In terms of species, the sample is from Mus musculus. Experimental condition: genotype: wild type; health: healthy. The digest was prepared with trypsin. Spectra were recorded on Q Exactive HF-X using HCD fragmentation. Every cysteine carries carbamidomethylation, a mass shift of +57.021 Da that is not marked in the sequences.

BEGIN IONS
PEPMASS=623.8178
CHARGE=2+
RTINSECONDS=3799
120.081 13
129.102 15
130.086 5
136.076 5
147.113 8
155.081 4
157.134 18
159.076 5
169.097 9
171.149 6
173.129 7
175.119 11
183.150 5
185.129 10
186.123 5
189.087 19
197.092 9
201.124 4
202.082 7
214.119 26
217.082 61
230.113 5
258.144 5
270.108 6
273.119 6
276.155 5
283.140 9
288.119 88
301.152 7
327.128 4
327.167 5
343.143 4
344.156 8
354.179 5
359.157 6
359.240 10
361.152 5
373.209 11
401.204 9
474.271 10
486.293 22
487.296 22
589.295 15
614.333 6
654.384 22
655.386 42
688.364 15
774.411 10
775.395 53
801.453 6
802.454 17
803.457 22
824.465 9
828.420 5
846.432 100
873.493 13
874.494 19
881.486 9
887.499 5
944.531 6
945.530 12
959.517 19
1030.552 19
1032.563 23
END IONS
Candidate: SEAIASVDDAIR 99%
Mods: none; Elemental formula: C51H87N15O21; Theoretical neutral mass: 1245.6201 Da; Error: +0.8 ppm; Intensity explained: 51%; Cleavages seen: 9 of 11; Protein: Epidermal growth factor receptor kinase substrate 8-like protein 2 (Eps8l2, Q99K30); Order taken from the database: S1-E2, A10-I11
Fragment assignments:
m/z 157.134: AI-CO internal
m/z 159.076: AS internal
m/z 175.119: y1
m/z 185.129: AI internal
m/z 189.087: a2
m/z 217.082: b2
m/z 258.144: ASV internal
m/z 270.108: b3-H2O
m/z 288.119: b3
m/z 359.240: y3
m/z 373.209: a4
m/z 401.204: b4
m/z 474.271: y4
m/z 589.295: y5
m/z 688.364: y6
m/z 775.395: y7
m/z 828.420: y8-H2O
m/z 846.432: y8
m/z 959.517: y9
m/z 1030.552: y10